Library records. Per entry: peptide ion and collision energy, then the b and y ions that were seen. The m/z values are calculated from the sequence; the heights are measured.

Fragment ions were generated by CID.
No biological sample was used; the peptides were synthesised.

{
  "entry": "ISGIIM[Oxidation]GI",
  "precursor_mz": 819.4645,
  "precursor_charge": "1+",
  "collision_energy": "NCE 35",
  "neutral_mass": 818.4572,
  "peaks": [[258.145, 110, "b3"], [336.159, 530, "y3"], [371.229, 350, "b4"], [449.243, 750, "y4"], [484.313, 440, "b5"], [562.327, 60, "y5"], [619.348, 360, "y6"], [631.348, 1000, "b6"], [688.370, 580, "b7"], [706.380, 200, "y7"]]
}

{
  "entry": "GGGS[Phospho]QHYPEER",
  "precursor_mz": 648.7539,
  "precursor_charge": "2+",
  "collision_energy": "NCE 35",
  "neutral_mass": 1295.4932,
  "peaks": [[304.162, 330, "y2"], [415.693, 30, "y6++"], [433.204, 20, "y3"], [467.129, 10, "b5"], [479.723, 20, "y7++"], [497.177, 20, "b9++"], [530.257, 1000, "y4"], [561.698, 10, "b10++"], [563.222, 40, "y8++"], [591.732, 440, "y9++"], [604.188, 120, "b6"], [620.243, 50, "y10++"], [693.320, 320, "y5"], [767.251, 320, "b7"], [830.379, 140, "y6"], [864.304, 10, "b8"], [958.438, 40, "y7"], [993.346, 140, "b9"], [1122.389, 30, "b10"]]
}

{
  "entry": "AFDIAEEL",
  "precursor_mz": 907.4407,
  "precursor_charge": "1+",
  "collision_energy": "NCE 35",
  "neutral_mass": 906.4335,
  "peaks": [[334.140, 50, "b3"], [447.224, 70, "b4"], [461.224, 30, "y4"], [518.261, 130, "b5"], [574.308, 50, "y5"], [647.304, 380, "b6"], [689.335, 30, "y6"], [776.346, 1000, "b7"]]
}

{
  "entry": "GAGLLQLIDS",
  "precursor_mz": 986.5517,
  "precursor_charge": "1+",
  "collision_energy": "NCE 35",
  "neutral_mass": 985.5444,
  "peaks": [[412.255, 60, "b5"], [540.314, 90, "b6"], [575.304, 70, "y5"], [653.398, 360, "b7"], [688.388, 30, "y6"], [766.482, 1000, "b8"], [858.493, 30, "y8"], [881.509, 500, "b9"]]
}

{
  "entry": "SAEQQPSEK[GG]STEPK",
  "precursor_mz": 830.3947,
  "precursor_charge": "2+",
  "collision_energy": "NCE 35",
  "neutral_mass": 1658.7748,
  "peaks": [[244.166, 50, "y2"], [288.119, 20, "b3"], [416.178, 60, "b4"], [474.256, 20, "y4"], [510.254, 10, "y8++"], [544.236, 160, "b5"], [558.780, 50, "y9++"], [561.288, 110, "y5"], [686.839, 60, "y11++"], [751.360, 60, "y12++"], [786.879, 10, "y13++"], [803.426, 100, "y6"], [857.364, 30, "b8"], [932.468, 20, "y7"], [1019.500, 30, "y8"], [1099.501, 60, "b9"], [1116.553, 1000, "y9"], [1186.533, 10, "b10"], [1244.612, 100, "y10"], [1287.581, 20, "b11"], [1416.624, 120, "b12"]]
}

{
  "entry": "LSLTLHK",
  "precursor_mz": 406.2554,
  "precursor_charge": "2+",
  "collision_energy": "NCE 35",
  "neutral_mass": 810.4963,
  "peaks": [[147.113, 100, "y1"], [201.123, 350, "b2"], [249.655, 10, "y4++"], [284.172, 90, "y2"], [306.197, 180, "y5++"], [314.207, 10, "b3"], [349.713, 270, "y6++"], [397.256, 950, "y3"], [415.255, 20, "b4"], [498.303, 450, "y4"], [528.339, 10, "b5"], [611.388, 1000, "y5"], [665.398, 210, "b6"], [698.420, 520, "y6"]]
}

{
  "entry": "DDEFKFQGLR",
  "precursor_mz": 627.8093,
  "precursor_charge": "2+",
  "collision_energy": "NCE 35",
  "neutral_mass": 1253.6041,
  "peaks": [[231.061, 120, "b2"], [288.203, 10, "y2"], [345.224, 160, "y3"], [360.104, 260, "b3"], [374.727, 80, "y6++"], [448.261, 390, "y7++"], [455.701, 20, "b7++"], [473.283, 230, "y4"], [507.172, 110, "b4"], [512.782, 360, "y8++"], [570.296, 790, "y9++"], [620.352, 1000, "y5"], [635.267, 10, "b5"], [748.446, 420, "y6"], [782.336, 80, "b6"], [895.515, 220, "y7"], [910.394, 40, "b7"], [967.416, 10, "b8"], [1024.557, 20, "y8"], [1080.500, 30, "b9"]]
}